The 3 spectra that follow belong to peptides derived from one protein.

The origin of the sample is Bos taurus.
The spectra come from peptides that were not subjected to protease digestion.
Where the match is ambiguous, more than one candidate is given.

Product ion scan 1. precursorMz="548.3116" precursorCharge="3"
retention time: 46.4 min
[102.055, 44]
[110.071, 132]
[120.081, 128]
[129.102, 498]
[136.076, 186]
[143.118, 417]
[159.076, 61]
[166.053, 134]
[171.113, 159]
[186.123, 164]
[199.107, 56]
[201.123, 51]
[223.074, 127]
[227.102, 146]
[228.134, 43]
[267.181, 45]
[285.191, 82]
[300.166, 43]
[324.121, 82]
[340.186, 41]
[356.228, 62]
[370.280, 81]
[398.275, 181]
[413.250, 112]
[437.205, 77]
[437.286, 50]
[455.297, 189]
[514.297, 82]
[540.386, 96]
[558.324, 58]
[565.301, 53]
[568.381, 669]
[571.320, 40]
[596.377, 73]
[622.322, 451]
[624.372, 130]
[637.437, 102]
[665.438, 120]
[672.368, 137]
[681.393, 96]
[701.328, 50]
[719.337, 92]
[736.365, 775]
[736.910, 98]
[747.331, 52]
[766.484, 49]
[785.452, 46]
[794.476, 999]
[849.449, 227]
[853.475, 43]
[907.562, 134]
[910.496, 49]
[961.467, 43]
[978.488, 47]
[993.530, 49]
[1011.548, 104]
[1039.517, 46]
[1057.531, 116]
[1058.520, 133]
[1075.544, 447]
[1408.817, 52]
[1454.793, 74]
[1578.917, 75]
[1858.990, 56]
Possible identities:
  AVGKVIPELNGKLTGM[Oxidation]: 0.99
Peak labels: imm. E (102.055), a2 (143.118), y2-CH4SO (159.076), y1 (166.053), b2 (171.113), internal-GK (186.123), internal-PE-CO (199.107), y2 (223.074), internal-PE (227.102), b3 (228.134), internal-VGK (285.191), internal-NGK (300.166), y3 (324.121), internal-IPE (340.186), b4 (356.228), internal-GKVI (398.275), internal-LNGK (413.250), y4 (437.205), b5-H2O (437.286), b5 (455.297), a6 (540.386), y6-CH4SO (558.324), y5 (565.301), b6 (568.381), y6 (622.322), a7 (637.437), b7 (665.438), y7-CH4SO (672.368), y7-NH3 (719.337), y7 (736.365), y14(2+) (736.910), a8 (766.484), y8-CH4SO (785.452), b8 (794.476), y8 (849.449), b9 (907.562), y9-NH3 (961.467), y9 (978.488), y10-CH4SO (1011.548), y10-H2O (1057.531), y10-NH3 (1058.520), y10 (1075.544), y14-CH4SO (1408.817), y14-H2O (1454.793)

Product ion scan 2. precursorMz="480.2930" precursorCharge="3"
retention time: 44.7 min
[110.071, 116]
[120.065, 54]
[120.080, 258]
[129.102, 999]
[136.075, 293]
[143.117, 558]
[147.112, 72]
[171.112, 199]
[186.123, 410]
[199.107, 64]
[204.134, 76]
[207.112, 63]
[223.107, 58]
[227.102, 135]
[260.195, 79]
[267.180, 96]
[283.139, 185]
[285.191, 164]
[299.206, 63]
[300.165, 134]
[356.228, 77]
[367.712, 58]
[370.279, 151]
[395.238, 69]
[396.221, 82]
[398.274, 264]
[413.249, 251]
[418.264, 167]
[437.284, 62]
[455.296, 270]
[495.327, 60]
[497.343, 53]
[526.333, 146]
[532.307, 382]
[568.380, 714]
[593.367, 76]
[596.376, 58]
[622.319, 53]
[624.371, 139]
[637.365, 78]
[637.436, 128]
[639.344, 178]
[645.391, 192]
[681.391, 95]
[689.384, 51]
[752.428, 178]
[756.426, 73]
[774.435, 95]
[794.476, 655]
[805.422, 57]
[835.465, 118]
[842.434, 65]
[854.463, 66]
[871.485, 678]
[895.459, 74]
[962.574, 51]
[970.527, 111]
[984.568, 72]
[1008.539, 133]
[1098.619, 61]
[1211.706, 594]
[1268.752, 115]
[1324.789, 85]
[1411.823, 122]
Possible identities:
  AVGKVIPELNGKLT: 0.99
Peak labels: y1 (120.065), a2 (143.117), b2 (171.112), internal-VGK (285.191), internal-GKL (299.206), internal-NGK (300.165), b4 (356.228), internal-GKVI (398.274), internal-LNGK (413.249), y4 (418.264), b5-H2O (437.284), b5 (455.296), y5 (532.307), b6 (568.380), internal-PELNGK (639.344), y6 (645.391), y7-H2O (756.426), y7 (774.435), b8 (794.476), y8-NH3 (854.463), y8 (871.485), y9 (984.568), y12 (1268.752)

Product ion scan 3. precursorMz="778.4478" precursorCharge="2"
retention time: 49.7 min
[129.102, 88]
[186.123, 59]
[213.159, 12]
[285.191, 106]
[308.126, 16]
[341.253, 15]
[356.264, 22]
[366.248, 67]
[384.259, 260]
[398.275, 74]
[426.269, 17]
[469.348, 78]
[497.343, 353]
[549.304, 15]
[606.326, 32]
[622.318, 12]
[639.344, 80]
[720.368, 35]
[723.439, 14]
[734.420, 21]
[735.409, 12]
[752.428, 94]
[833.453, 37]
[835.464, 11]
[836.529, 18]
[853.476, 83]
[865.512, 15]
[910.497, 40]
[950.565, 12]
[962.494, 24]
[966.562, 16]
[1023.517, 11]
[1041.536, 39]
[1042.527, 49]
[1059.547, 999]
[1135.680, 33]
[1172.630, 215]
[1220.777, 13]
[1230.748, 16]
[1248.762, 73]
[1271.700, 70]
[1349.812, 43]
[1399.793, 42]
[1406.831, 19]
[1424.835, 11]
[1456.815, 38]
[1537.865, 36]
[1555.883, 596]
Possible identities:
  VGKVIPELNGKLTGM: 0.99
Peak labels: a2 (129.102), internal-GK (186.123), internal-VI (213.159), b3 (285.191), y3 (308.126), internal-KVI (341.253), a4 (356.264), b4-H2O (366.248), b4 (384.259), internal-GKVI (398.275), a5 (469.348), b5 (497.343), y5 (549.304), y6 (606.326), internal-PELNGK (639.344), y7 (720.368), b7 (723.439), y8 (833.453), b8 (836.529), b9 (950.565), y9 (962.494), y10-H2O (1041.536), y10-NH3 (1042.527), y10 (1059.547), b11 (1135.680), y11 (1172.630), a12 (1220.777), b12-H2O (1230.748), b12 (1248.762), y12 (1271.700), b13 (1349.812), y13 (1399.793), b14 (1406.831), y14 (1456.815), precursor (1555.883)

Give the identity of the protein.
Glyceraldehyde-3-phosphate dehydrogenase (GAPDH, P10096).

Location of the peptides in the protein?
AVGKVIPELNGKLT (214-227), AVGKVIPELNGKLTGM (214-229), VGKVIPELNGKLTGM (215-229).

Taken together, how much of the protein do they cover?
16 of its 333 residues (5%).